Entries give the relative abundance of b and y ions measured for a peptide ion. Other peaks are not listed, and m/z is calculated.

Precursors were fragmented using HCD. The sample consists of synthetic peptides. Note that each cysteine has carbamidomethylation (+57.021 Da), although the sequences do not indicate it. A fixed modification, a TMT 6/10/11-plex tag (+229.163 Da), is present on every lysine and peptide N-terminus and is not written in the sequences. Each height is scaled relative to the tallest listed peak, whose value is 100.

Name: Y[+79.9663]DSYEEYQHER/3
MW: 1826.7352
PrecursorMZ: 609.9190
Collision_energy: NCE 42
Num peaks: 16
175.1190 78 y1
221.1139 11 y3^2+
304.1616 32 y2
366.6748 5 y5^2+
441.2205 73 y3
473.1999 28 b1
569.2791 42 y4
588.2268 100 b2
675.2589 99 b3
732.3423 51 y5
838.3221 38 b4
861.3849 30 y6
967.3647 33 b5
990.4276 19 y7
1096.4073 18 b6
1259.4707 3 b7

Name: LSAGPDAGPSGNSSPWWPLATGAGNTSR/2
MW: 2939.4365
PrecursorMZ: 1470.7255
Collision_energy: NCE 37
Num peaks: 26
175.1190 9 y1
262.1510 5 y2
343.2543 35 b1
363.1987 2 y3
430.2863 40 b2
477.2416 3 y4
501.3234 29 b3
534.2631 7 y5
558.3448 31 b4
605.3002 4 y6
662.3217 17 y7
763.3693 20 y8
770.4246 100 b6
834.4064 20 y9
841.4617 22 b7
898.4832 21 b8
947.4905 7 y10
1044.5432 86 y11
1082.5680 5 b10
1139.5895 2 b11
1230.6226 14 y12
1253.6323 6 b12
1340.6644 4 b13
1416.7019 3 y13
1427.6964 7 b14
1513.7546 14 y14

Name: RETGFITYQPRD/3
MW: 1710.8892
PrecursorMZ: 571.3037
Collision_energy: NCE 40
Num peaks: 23
134.0448 7 y1
193.6393 16 b1^2+
258.1606 5 b2^2+
290.1459 8 y2
308.6844 5 b3^2+
337.1952 25 b4^2+
386.2713 7 b1
387.1987 59 y3
410.7294 45 b5^2+
467.2714 33 b6^2+
515.2573 27 y4
517.7952 48 b7^2+
599.3269 26 b8^2+
663.3562 13 b9^2+
673.3831 13 b4
678.3206 57 y5
711.8826 5 b10^2+
779.3682 100 y6
820.4515 29 b5
892.4523 18 y7
933.5355 5 b6
1034.5833 10 b7
1039.5208 4 y8

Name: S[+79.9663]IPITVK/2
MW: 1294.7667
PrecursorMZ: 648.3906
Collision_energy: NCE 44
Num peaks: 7
376.2757 100 y1
397.1686 49 b1
475.3441 46 y2
576.3918 75 y3
689.4759 15 y4
786.5287 81 y5
899.6127 5 y6

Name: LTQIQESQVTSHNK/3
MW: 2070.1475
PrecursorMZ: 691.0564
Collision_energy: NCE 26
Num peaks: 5
376.2757 100 y1
490.3187 50 y2
627.3776 50 y3
714.4096 50 y4
815.4573 100 y5